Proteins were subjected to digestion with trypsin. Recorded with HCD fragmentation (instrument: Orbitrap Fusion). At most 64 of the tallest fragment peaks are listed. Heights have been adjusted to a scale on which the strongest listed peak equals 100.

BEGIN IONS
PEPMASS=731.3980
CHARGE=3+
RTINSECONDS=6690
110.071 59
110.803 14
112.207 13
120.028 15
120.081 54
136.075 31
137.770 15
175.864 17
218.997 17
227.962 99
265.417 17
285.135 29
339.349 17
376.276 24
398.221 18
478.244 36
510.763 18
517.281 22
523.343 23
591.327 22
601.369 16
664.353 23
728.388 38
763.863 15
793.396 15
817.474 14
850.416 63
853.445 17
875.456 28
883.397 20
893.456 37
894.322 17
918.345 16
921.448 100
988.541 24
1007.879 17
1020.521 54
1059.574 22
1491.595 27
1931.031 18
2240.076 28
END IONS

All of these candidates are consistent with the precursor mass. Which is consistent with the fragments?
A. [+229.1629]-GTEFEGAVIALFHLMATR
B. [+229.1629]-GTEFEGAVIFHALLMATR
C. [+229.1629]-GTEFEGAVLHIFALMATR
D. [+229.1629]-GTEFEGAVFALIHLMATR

It is A, [+229.1629]-GTEFEGAVIALFHLMATR. The number of matched b and y ions is 12 for A, 9 for B, 9 for C and 9 for D.

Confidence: 0.99
Identified fragments: y_4 at 478.244 | y_5 at 591.327 | y_6 at 728.388 | y_7 at 875.456 | y_8 at 988.541 | y_9 at 1059.574 | b_3 at 517.281 | b_4 at 664.353 | b_5 at 793.396 | b_6 at 850.416 | b_7 at 921.448 | b_8 at 1020.521 | a_7 at 893.456 | int(FH) at 285.135 | int(LFH) at 398.221 | imm H at 110.071 | imm F at 120.081